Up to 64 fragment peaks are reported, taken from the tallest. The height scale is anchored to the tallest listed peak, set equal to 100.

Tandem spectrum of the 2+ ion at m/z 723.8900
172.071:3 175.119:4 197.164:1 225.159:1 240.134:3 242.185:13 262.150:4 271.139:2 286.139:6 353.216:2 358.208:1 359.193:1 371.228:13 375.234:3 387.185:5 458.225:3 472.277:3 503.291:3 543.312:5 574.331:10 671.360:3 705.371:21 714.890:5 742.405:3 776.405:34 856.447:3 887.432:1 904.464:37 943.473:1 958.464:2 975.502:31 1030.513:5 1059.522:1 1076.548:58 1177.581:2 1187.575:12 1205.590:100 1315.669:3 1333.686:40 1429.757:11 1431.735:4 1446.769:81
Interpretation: IKETAQAMAQLSR - near certain, 99%
Monoisotopic mass: 1445.7660 Da
Intensity explained: 90%
Backbone bonds with an ion: 12 of 12
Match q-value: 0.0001
Protein match: Exostosin-2 (EXT2, Q93063)
Protein's organism: Homo sapiens
Residues whose order the peaks leave open: none
Matched peaks: 1205.590 (y11), 1446.769 (precursor), 1076.548 (y10), 1333.686 (y12), 904.464 (y8), 776.405 (y7), 975.502 (y9), 705.371 (y6), 242.185 (b2), 371.228 (b3), 1187.575 (y11-H2O), 574.331 (y5), 543.312 (b5), 175.119 (y1), 262.150 (y2), 472.277 (b4), 742.405 (b7), 503.291 (y4), 375.234 (y3), 1315.669 (y12-H2O), 271.139 (internal AQA), 353.216 (b3-H2O), 225.159 (b2-NH3), 1059.522 (y10-NH3), 887.432 (y8-NH3), 359.193 (internal KET), 358.208 (y3-NH3)

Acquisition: The sample analysed here came from Homo sapiens. Recorded for this sample: material: kidney glomeruli (laser-microdissected, FFPE biopsy); clinical group: membranous nephropathy. Proteolytic enzyme: trypsin. Instrument = Q Exactive.